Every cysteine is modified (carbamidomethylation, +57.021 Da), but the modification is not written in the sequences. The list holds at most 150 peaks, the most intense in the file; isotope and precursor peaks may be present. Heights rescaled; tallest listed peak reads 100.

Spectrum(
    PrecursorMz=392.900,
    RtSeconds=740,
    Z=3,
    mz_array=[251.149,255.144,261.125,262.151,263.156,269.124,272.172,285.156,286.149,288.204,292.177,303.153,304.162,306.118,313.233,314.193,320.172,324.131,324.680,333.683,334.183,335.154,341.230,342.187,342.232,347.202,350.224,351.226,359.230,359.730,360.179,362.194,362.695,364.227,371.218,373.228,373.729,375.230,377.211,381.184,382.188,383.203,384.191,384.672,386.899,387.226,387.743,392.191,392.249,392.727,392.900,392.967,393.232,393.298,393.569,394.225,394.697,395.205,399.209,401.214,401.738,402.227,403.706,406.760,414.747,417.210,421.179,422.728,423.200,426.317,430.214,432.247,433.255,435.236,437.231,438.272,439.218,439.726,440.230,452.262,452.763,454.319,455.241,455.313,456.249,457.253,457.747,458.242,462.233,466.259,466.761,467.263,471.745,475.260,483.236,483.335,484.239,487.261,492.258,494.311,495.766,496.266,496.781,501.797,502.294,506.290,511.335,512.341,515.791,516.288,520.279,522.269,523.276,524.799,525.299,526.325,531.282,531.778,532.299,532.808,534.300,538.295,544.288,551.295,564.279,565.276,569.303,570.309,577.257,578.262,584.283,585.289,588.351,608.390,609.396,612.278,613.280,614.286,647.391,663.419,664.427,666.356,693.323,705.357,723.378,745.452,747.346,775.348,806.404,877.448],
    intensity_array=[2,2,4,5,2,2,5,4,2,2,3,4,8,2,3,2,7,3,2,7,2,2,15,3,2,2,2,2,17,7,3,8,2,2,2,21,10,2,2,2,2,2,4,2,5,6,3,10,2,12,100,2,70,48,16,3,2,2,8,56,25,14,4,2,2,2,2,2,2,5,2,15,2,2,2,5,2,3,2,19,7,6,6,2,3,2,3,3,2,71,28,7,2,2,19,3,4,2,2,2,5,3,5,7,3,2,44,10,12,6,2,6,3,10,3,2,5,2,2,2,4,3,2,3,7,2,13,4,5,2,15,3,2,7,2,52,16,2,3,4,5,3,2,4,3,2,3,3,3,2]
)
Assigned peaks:
375.230  y3
432.247  y4
569.303  y5
285.156  y5²⁺
666.356  y6
333.683  y6²⁺
723.378  y7
362.194  y7²⁺
341.230  b3
454.319  b4
511.335  b5
608.390  b6
745.452  b7
373.228  b7²⁺
401.738  b8²⁺
466.259  b9²⁺
515.791  b10²⁺
551.295  y5-H2O
324.680  y6-H2O²⁺
501.797  y10-H2O²⁺
494.311  b5-NH3
364.227  b7-H2O²⁺
457.747  b9-NH3²⁺
313.233  a3
426.317  a4
386.899  precursor-H2O³⁺
387.226  precursor-NH3³⁺
392.900  precursor³⁺
306.118  internal HGE-H2O
324.131  internal HGE
423.200  internal HGEV
334.183  y6²⁺+i
342.232  b3+i
362.695  y7²⁺+i
373.729  b7²⁺+i
393.232  precursor³⁺+i
393.569  precursor³⁺+2i
466.761  b9²⁺+i
467.263  b9²⁺+2i
502.294  y10-H2O²⁺+i
512.341  b5+i
516.288  b10²⁺+i
570.309  y5+i
609.396  b6+i
Sequences that fit:
- RLALGPHGEVK (99%)
Modifications: none
Bond coverage: 8 of 10
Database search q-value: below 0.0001
Neutral mass: 1175.678 Da
Residues the ladder does not order: R1-A3
Probable co-eluting peptide: RYYEYPER (3+), giving y2 304.162, b2 320.172, y3 401.214, b3 483.236, y4 564.279, b4 612.278, y5 693.323

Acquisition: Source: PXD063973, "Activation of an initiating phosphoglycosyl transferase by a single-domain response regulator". The biological source of the sample is Myxococcus xanthus DK 1622. Sample details: strain: DK1622 background; material: cells. Enzyme: trypsin. Spectra from Orbitrap Exploris 480, fragmentation method HCD.